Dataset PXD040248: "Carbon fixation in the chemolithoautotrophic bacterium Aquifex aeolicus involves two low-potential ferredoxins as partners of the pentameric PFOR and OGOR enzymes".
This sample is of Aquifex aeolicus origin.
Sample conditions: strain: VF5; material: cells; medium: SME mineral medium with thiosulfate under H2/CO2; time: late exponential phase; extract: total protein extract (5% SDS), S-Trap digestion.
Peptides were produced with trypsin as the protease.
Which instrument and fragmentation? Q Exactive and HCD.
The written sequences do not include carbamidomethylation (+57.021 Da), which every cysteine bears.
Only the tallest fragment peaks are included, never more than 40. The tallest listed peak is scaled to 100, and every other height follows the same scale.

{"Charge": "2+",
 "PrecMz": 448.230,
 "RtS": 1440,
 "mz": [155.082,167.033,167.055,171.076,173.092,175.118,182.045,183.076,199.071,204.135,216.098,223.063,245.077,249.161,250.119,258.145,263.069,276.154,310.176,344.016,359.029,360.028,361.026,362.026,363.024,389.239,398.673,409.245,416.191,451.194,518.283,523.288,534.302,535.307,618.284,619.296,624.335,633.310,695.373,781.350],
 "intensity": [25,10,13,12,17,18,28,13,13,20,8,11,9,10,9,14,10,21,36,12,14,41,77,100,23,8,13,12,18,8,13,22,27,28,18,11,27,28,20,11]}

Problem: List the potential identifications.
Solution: EAATNVYK
Confidence in the match: 99%
Next best: none

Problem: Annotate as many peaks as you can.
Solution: y2+ = 310.176 | y5+ = 624.335 | y4+ = 523.288 | y6+ = 695.373 | a2+ = 173.092 | b2-H2O+ = 183.076 | y3+ = 409.245

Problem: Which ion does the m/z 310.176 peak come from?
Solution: The ion y2+ accounts for m/z 310.176: the last 2 residues (YK), charge 1+.

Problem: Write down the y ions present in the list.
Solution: y2, y3, y4, y5 and y6.